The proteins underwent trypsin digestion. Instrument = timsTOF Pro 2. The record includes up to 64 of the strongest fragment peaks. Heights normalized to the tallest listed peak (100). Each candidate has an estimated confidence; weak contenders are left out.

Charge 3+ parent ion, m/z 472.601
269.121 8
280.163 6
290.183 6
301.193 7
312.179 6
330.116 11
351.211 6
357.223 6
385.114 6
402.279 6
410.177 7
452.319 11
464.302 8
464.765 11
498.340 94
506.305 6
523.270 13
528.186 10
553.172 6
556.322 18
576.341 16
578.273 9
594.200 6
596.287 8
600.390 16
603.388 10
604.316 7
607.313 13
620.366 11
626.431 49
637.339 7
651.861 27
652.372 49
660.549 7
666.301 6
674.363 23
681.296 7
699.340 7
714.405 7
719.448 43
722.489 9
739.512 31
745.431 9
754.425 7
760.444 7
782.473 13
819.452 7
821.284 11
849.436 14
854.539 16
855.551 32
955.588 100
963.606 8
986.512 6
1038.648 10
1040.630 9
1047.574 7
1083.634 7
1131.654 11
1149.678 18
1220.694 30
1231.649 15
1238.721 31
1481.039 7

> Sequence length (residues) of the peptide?
Length: 12 residues.

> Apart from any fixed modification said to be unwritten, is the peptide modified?
Yes, specifically oxidation on M4.

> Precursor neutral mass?
M = (m/z − 1.00728) × 3 = 1414.781 Da.

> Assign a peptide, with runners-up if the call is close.
IAEM(ox)TDIKPILR, probability 99%

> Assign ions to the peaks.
[(498.34, "y4"), (626.43, "y5"), (739.51, "y6"), (854.54, "y7"), (955.59, "y8"), (1231.65, "y10"), (651.86, "y11(2+)"), (722.49, "y6-NH3"), (452.32, "internal IKPI")]

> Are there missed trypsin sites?
None present.

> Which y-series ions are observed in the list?
y4, y5, y6, y7, y8, y10 and y11.